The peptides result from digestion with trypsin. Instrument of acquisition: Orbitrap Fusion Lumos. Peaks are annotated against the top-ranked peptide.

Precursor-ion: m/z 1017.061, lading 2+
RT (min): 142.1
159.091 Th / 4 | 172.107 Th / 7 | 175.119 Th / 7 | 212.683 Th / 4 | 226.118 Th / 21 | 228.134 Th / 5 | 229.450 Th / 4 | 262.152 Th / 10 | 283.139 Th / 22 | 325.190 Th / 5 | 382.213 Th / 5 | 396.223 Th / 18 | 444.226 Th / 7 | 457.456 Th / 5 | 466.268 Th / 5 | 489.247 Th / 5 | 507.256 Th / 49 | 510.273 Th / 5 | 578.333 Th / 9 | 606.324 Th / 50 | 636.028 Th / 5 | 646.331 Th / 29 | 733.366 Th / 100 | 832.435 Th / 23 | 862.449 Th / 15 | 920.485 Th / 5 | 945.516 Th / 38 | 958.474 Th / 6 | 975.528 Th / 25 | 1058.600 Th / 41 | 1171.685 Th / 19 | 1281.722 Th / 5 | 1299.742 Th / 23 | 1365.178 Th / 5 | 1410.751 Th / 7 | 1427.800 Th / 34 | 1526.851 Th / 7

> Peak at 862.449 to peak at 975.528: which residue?
Here the gap is 113.079, a match for leucine or isoleucine (L/I) with its residue mass of 113.084.

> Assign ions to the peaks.
175.119 y1 +R; 262.152 y2 +S; 646.331 y6; 733.366 y7 +S; 832.435 y8 +V; 945.516 y9 +L; 1058.600 y10 +I; 1171.685 y11 +I; 1299.742 y12 +Q; 1427.800 y13 +Q; 507.256 b5; 606.324 b6 +V; 862.449 b8 +QQ; 975.528 b9 +I; 1281.722 y12-H2O; 489.247 b5-H2O; 578.333 a6; 226.118 int PQ; 228.134 int QV; 283.139 int GPQ; 396.223 int LGPQ

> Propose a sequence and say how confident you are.
[Gln->pyro-Glu]-QLGPQVQQIILVSPMGVSR
Confidence: high
Not ruled out: none in contention

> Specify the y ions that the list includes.
y1, y2, y6, y7, y8, y9, y10, y11, y12 and y13.

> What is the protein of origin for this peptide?
General vesicular transport factor p115 (USO1, O60763), residues 152 to 170.

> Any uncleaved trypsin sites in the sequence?
It has none.